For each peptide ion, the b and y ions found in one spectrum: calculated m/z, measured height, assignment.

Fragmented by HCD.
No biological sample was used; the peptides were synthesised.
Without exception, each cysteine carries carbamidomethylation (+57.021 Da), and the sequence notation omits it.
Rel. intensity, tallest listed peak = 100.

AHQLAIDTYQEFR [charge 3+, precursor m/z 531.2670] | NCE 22
175.1190;4 y1
209.1033;6 b2
261.1452;3 b5++
290.1479;8 y4++
317.6872;4 b6++
322.1874;15 y2
337.1619;4 b3
371.6796;18 y5++
375.2007;7 b7++
422.2034;12 y6++
425.7245;23 b8++
450.2459;10 b4
451.2299;38 y3
479.7169;7 y7++
507.2562;4 b9++
521.2831;59 b5
536.2589;4 y8++
571.2855;3 b10++
571.7775;2 y9++
579.2885;100 y4
634.3671;27 b6
635.8068;3 b11++
742.3519;35 y5
749.3940;23 b7
843.3995;17 y6
850.4418;28 b8
958.4265;21 y7
1013.5051;4 b9
1071.5105;1 y8

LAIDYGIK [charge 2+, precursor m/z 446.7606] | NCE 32
147.1128;21 y1
185.1284;56 b2
260.1969;14 y2
317.2183;32 y3
354.7000;2 y6++
413.2395;1 b4
480.2816;88 y4
595.3086;58 y5
633.3243;4 b6
708.3926;100 y6
779.4298;91 y7

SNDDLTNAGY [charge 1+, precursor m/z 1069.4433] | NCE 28
202.0822;9 b2
310.1397;15 y3
317.1092;11 b3
424.1827;10 y4
432.1361;59 b4
525.2303;24 y5
545.2202;30 b5
638.3144;7 y6
646.2679;38 b6
760.3108;19 b7
831.3479;100 b8
888.3694;13 b9

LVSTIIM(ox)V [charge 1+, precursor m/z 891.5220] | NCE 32
213.1598;54 b2
265.1216;100 y2
300.1918;16 b3
378.2057;99 y3
401.2395;57 b4
491.2898;9 y4
514.3235;54 b5
592.3375;6 y5
627.4076;14 b6
679.3695;4 y6

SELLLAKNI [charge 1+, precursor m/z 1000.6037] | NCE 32
217.0819;31 b2
246.1448;11 y2
330.1660;100 b3
374.2398;26 y3
443.2500;62 b4
445.2769;17 y4
556.3341;15 b5
558.3610;7 y5
627.3712;9 b6
671.4450;3 y6
869.5091;14 b8

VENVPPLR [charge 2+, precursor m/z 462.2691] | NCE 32
175.1190;6 y1
229.1183;27 b2
241.6579;6 y4++
343.1612;38 b3
385.2558;7 y3
482.3085;100 y4
581.3770;10 y5
695.4199;47 y6
824.4625;12 y7

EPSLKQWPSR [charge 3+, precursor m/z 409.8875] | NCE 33
175.1190;22 y1
180.1055;11 y3++
262.1510;18 y2
359.2037;100 y3
401.2219;7 y6++
501.2800;4 y8++
527.2719;1 b9++
545.2831;17 y4
673.3416;13 y5
801.4366;5 y6

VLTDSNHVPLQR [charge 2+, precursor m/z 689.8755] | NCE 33
175.1190;15 y1
213.1598;33 b2
303.1775;11 y2
314.2074;18 b3
375.2245;3 y6++
416.2616;18 y3
429.2344;5 b4
432.2459;61 y7++
475.7620;37 y8++
513.3143;100 y4
516.2664;3 b5
533.2755;22 y9++
583.7993;87 y10++
612.3828;37 y5
630.3093;6 b6
640.3413;89 y11++
749.4417;94 y6
767.3682;19 b7
863.4846;75 y7
866.4366;12 b8
950.5167;53 y8
963.4894;6 b9
1065.5436;18 y9
1076.5735;6 b10
1166.5913;45 y10
1204.6321;5 b11
1279.6753;15 y11

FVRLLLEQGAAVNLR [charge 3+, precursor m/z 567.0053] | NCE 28
175.1190;5 y1
247.1441;2 b2
251.1608;1 y4++
286.6794;4 y5++
288.2030;4 y2
315.2103;4 b5++
322.1979;2 y6++
350.7086;2 y7++
371.7523;6 b6++
402.2459;26 y3
403.2452;8 b3
414.7379;5 y8++
436.2737;13 b7++
500.3029;9 b8++
501.3144;44 y4
516.3293;5 b4
528.8137;19 b9++
564.3322;6 b10++
572.3515;74 y5
599.8508;2 b11++
629.4133;39 b5
643.3886;29 y6
700.4100;100 y7
726.9359;7 y13++
742.4974;49 b6
828.4686;22 y8
871.5400;51 b7
957.5112;6 y9
999.5986;11 b8
1056.6200;8 b9
1127.6571;2 b10
1198.6942;2 b11

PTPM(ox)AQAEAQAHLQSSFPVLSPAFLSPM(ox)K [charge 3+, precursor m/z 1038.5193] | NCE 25
199.1077;15 b2
391.2010;32 y3
478.2330;18 y4
514.2330;6 b5
591.3171;3 y5
625.2852;6 b12++
642.2916;6 b6
651.8599;32 y12++
681.8271;15 b13++
713.3287;3 b7
725.3942;9 y13++
745.8564;15 b14++
789.3725;9 b15++
832.8885;9 b16++
906.4227;21 b17++
906.4753;15 y8
954.9491;6 b18++
993.5074;29 y9
1001.5270;6 y18++
1004.4833;9 b19++
1037.0455;9 y19++
1061.0253;12 b20++
1104.5414;9 b21++
1106.5914;18 y10
1112.5040;3 b11
1136.5934;9 y21++
1201.1146;12 y22++
1205.6599;6 y11
1236.6332;18 y23++
1262.1205;3 b24++
1300.6625;18 y24++
1302.7126;100 y12
1318.6625;6 b25++
1336.1810;21 y25++
1362.1785;6 b26++
1409.6987;3 y26++
1449.7810;12 y13
1458.2251;18 y27++
1490.7057;3 b14
1536.8131;9 y14
1623.8451;12 y15
1751.9037;6 y16
1811.8381;6 b17
1864.9878;6 y17

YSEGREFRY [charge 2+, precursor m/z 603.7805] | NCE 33
182.0812;2 y1
251.1026;4 b2
414.2116;12 y6++
485.2507;8 y3
513.2436;10 b8++
522.2489;100 y8++
593.2678;2 b5
614.2933;4 y4
722.3104;6 b6
869.3788;2 b7

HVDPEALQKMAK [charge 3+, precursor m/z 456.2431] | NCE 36
147.1128;76 y1
218.1499;34 y2
237.1346;51 b2
239.1463;20 y4++
349.1904;34 y3
352.1616;100 b3
449.2143;23 b4
477.2854;31 y4
508.2839;7 y9++
578.2569;62 b5
605.3439;10 y5
649.2940;46 b6
718.4280;7 y6
789.4651;12 y7
890.4366;6 b8